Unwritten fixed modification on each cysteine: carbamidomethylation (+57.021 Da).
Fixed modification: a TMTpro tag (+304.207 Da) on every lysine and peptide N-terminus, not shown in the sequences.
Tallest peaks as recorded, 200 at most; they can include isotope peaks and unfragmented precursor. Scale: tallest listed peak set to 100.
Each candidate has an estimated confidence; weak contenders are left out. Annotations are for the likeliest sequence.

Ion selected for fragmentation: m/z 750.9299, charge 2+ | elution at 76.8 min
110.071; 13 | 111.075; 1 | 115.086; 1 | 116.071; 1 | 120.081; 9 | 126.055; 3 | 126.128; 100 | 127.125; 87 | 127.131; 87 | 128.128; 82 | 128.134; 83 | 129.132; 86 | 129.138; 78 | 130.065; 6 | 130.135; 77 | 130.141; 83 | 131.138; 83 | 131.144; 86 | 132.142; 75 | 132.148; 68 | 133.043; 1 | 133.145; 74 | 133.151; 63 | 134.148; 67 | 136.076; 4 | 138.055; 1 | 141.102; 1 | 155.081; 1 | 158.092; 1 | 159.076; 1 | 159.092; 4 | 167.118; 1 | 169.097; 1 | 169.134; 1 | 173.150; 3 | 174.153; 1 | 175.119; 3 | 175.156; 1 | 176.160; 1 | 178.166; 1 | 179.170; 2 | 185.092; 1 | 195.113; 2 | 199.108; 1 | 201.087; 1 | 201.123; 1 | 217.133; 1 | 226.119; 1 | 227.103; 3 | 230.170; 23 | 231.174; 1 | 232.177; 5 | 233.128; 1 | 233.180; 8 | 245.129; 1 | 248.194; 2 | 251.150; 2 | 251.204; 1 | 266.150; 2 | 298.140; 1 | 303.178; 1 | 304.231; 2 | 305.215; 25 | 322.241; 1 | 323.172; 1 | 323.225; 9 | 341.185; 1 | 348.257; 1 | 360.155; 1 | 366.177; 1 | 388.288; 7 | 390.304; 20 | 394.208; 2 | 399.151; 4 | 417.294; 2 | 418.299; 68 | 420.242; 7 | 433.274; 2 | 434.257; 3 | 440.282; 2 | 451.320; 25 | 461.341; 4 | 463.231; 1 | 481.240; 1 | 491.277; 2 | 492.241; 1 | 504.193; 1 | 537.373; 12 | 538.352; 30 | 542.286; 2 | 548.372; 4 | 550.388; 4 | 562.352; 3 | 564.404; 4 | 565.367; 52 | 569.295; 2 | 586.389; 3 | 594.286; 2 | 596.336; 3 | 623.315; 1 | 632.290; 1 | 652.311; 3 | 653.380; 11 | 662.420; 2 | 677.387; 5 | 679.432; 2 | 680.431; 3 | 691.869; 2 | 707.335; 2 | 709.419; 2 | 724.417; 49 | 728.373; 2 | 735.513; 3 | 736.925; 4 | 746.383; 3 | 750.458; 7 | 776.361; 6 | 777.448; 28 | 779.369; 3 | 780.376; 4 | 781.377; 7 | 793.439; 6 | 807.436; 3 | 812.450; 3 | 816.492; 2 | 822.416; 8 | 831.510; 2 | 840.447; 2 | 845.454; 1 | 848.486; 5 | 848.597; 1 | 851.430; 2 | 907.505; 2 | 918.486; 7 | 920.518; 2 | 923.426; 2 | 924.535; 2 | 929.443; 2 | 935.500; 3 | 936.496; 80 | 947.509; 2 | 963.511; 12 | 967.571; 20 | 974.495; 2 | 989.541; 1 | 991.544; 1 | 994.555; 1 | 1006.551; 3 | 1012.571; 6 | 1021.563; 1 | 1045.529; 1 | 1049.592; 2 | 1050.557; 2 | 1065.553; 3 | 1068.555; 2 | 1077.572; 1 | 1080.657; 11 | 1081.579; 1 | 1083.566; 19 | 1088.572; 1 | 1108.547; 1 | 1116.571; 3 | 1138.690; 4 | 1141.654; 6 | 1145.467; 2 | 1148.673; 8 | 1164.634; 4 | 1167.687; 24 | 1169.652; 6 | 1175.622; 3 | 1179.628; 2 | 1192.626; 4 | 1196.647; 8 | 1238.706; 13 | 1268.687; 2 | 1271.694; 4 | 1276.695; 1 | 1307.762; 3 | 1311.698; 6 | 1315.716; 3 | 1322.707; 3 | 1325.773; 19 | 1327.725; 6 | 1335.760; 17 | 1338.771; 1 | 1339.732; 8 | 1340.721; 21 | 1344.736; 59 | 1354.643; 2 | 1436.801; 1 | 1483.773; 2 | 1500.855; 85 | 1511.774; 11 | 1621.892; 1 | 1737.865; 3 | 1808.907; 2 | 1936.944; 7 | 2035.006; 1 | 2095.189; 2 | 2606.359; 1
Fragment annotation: 120.081 imm F, 126.128 tag reporter, 127.125 tag reporter, 127.131 tag reporter, 128.128 tag reporter, 128.134 tag reporter, 129.132 tag reporter, 129.138 tag reporter, 130.135 tag reporter, 130.141 tag reporter, 131.138 tag reporter, 131.144 tag reporter, 132.142 tag reporter, 132.148 tag reporter, 133.145 tag reporter, 133.151 tag reporter, 134.148 tag reporter, 217.133 FP-CO internal, 245.129 FP internal, 305.215 whole tag, 360.155 FPN(deam) internal, 390.304 a1+, 399.151 PN(deam)AD internal, 418.299 b1+, 451.320 y1+, 537.373 a2+, 538.352 y2+, 542.286 y7++, 565.367 b2+, 653.380 y3+, 662.420 b3+, 724.417 y4+, 777.448 b4+, 822.416 y5-NH3+, 848.486 b5+, 918.486 y6-H2O+, 936.496 y6+, 963.511 b6+, 1065.553 y7-H2O+, 1083.566 y7+, 1500.855 p+
Proposed peptide: LFPN(deam)ADSK
How sure: 99%
PTMs: deamidation on N4
Mass error: -1.9 ppm
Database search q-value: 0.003
From protein: Mitogen-activated protein kinase 1 (Mapk1, P63086)
Taxon: Rattus norvegicus
Residues the ladder does not order: none

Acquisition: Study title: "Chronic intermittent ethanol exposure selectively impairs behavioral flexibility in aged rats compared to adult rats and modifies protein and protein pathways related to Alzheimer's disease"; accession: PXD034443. Species sampled: Rattus norvegicus. Experimental condition: material: hippocampus; time: young adult (8 weeks old at start); tmt mix: ethanol gavage and water gavage rats; fraction: 7. Enzyme used for proteolysis: trypsin. Spectra were acquired on Q Exactive HF.